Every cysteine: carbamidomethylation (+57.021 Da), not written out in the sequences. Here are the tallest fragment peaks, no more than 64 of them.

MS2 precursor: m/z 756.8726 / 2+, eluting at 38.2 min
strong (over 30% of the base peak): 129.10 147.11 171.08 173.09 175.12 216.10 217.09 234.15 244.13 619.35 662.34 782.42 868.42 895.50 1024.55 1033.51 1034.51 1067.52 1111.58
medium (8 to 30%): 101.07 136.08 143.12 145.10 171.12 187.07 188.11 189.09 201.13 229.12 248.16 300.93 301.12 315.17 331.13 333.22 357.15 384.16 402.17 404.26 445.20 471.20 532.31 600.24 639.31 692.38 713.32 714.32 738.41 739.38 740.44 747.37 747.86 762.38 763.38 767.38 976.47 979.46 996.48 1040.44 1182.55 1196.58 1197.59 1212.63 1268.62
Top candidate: ADNTSELYSQAVSK (confidence 0.99)
Modifications: none
Explained intensity: 56%
Backbone bonds with an ion: 12 of 13
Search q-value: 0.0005
Source protein: Small ribosomal subunit protein bS20 (rpsT, A0A1D2LFN6)
Position in protein: 43-56
Fragment assignments: 101.07 = immonium Q, 129.10 = y1-H2O, 136.08 = immonium Y, 143.12 = internal AV-CO, 147.11 = y1, 171.08 = internal TS-H2O, 171.12 = internal AV, 187.07 = b2, 188.11 = internal NT-CO, 189.09 = internal TS, 216.10 = internal NT, 217.09 = internal SE, 234.15 = y2, 301.12 = b3, 331.13 = internal DNT, 333.22 = y3, 384.16 = b4-H2O, 402.17 = b4, 404.26 = y4, 532.31 = y5, 600.24 = b6-H2O, 619.35 = y6, 713.32 = b7-H2O, 747.86 = prec-H2O^2+, 782.42 = y7, 895.50 = y8, 1024.55 = y9, 1111.58 = y10, 1212.63 = y11

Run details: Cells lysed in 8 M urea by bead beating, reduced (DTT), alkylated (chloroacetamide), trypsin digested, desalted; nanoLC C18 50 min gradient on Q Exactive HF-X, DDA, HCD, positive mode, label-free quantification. Recorded for this sample: material: bacterial cells; medium: meat simulation medium; time: exponential growth phase. The proteins were cleaved with trypsin. Instrument: Q Exactive HF-X (fragmentation by HCD).